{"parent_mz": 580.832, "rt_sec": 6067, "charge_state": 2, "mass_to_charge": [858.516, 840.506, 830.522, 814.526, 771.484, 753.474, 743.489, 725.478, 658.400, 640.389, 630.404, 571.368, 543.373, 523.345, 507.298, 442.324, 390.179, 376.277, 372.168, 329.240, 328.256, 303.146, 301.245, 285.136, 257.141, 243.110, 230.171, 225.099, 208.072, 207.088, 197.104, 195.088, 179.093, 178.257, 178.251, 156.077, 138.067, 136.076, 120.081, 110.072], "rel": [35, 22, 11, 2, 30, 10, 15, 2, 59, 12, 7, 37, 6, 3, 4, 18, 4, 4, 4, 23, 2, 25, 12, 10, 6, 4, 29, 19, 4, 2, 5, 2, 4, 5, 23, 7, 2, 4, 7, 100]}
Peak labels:
110.072 → H immonium
120.081 → F immonium
197.104 → int. SH-CO
207.088 → int. SH-H2O
225.099 → int. SH
230.171 → tag ion
285.136 → y2-H2O
301.245 → a1
303.146 → y2
329.240 → b1
372.168 → y3-H2O
390.179 → y3
442.324 → b2
543.373 → a3
571.368 → b3
630.404 → a4
640.389 → b4-H2O
658.400 → b4
743.489 → a5
753.474 → b5-H2O
771.484 → b5
830.522 → a6
840.506 → b6-H2O
858.516 → b6
Likeliest peptide: (tmt)-VLESLSHF [confident, 99%]
PTMs: a TMT 6/10/11-plex tag on the N-terminus
Formula: C51[13C]4H86N11[15N]O15
Calculated mass: 1159.6440 Da
Matched intensity: 86%
Backbone bonds with an ion: 6 of 7
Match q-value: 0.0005
Protein: UDP-N-acetylmuramate--L-alanine ligase (murC, Q24ZG1)
Protein's organism: Desulfitobacterium hafniense
Neutral mass: 1159.649 Da
Cleavage: one end was not made by the enzyme
Residues the ladder does not order: H7-F8

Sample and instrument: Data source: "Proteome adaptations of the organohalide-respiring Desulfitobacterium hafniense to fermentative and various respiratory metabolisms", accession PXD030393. Sample organism: Desulfitobacterium hafniense DCB-2. Proteolysis was carried out with trypsin. Instrument = Orbitrap Fusion Lumos; fragmentation = HCD.